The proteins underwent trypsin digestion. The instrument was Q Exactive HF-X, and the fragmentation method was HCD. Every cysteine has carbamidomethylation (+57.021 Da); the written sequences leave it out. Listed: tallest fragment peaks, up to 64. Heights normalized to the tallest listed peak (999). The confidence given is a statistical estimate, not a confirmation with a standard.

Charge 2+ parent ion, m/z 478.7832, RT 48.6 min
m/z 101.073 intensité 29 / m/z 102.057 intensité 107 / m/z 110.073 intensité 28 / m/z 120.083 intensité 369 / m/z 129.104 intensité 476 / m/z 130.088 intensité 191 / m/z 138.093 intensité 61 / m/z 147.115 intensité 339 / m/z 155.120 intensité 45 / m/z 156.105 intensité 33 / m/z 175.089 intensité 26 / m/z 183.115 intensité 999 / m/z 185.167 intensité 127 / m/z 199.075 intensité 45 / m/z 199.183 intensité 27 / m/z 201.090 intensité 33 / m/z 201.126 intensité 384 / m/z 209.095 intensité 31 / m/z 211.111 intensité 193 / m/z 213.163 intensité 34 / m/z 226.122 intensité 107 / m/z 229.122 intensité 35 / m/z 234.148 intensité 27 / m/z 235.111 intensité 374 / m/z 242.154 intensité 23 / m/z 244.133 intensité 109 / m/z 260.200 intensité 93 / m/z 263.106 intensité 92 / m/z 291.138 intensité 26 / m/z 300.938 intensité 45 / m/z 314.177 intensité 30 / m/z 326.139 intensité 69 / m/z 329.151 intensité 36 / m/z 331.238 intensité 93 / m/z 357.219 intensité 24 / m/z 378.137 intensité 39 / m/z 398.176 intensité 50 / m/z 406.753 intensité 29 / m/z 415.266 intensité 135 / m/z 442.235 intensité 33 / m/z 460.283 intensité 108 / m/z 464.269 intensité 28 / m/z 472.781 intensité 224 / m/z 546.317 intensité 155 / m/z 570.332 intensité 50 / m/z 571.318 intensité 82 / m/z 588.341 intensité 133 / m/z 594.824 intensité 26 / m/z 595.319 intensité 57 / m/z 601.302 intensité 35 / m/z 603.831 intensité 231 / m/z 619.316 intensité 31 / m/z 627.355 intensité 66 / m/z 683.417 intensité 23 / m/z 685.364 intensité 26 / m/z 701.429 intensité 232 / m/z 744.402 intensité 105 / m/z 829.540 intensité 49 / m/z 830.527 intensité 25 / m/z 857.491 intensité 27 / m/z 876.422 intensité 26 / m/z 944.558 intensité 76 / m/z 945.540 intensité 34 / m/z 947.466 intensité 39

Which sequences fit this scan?
VLSYFLSK
Est. probability: 95%

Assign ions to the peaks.
147.115 (y1), 234.148 (y2), 744.402 (y6), 857.491 (y7), 213.163 (b2), 129.104 (y1-H2O), 130.088 (y1-NH3), 185.167 (a2), 120.083 (imm(F))
Looks chimeric with: EVDFDKLQEAIK (3+), giving 229.122 (b2), 260.200 (y2), 331.238 (y3), 460.283 (y4), 588.341 (y5), 701.429 (y6), 944.558 (y8)